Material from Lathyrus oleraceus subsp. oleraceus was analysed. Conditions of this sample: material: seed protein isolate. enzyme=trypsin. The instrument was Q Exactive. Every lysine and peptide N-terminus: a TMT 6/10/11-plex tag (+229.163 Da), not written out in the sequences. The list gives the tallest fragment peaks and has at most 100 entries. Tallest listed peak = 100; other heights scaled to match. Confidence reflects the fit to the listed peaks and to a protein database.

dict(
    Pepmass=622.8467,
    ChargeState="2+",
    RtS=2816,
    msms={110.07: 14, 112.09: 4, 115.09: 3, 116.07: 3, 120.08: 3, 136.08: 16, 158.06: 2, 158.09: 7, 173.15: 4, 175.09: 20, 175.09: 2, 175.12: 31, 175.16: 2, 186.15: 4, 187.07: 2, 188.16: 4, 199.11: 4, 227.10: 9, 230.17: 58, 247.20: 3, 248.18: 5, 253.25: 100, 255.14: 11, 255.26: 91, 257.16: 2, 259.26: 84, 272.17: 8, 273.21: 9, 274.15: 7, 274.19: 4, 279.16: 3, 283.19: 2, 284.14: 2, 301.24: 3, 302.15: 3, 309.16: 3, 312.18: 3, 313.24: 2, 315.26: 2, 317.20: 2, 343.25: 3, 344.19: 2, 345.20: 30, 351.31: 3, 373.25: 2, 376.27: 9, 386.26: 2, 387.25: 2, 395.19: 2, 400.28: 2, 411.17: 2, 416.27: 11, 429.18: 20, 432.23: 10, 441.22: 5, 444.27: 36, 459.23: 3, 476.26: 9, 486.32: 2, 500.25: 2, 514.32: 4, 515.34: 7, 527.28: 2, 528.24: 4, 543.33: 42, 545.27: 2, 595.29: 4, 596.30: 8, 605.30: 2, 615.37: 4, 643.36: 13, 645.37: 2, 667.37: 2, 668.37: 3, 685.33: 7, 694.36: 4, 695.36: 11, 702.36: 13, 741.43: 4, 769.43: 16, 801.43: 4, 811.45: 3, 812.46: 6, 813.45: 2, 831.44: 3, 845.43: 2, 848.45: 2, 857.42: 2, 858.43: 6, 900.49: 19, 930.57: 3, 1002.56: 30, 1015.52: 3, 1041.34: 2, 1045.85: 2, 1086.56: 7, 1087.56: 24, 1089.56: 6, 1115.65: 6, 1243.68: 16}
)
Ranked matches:
- DVVPEW(ox)VR - 0.90
Mods: oxidation on W6 | Calculated monoisotopic mass: 1243.6764 Da | Cleavages seen: 7 of 7 | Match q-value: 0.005 | Order not shown by the fragments: none
Peak annotations: 230.17 whole tag, 543.33 b3+, 444.27 b2+, 175.12 y1+, 345.20 b1+, 429.18 int. PEW(ox), 900.49 y7+, 769.43 b5+, 702.36 y5+, 416.27 a2+, 476.26 y3+, 515.34 a3+, 158.09 y1-NH3+, 685.33 y5-NH3+, 112.09 R-NH3 immonium, 528.24 int. VPEW(ox), 274.19 y2+, 801.43 y6+, 741.43 a5+, 459.23 y3-NH3+, 317.20 a1+, 257.16 y2-NH3+, 411.17 int. PEW(ox)-H2O, 605.30 y4+